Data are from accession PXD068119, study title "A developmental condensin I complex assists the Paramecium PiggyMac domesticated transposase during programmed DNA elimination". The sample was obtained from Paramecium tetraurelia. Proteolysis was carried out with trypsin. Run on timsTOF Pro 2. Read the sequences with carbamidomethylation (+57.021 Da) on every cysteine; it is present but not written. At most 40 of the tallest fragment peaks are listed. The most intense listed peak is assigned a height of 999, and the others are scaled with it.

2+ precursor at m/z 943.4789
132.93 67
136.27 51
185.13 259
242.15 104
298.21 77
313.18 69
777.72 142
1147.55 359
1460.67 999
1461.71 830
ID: IAIQPSEPENASINSTSK
Certainty: 0.60
Measured neutral mass: 1884.943 Da
Fragment ions: 1147.55 (y_11); 1460.67 (y_14); 185.13 (b_2); 298.21 (b_3)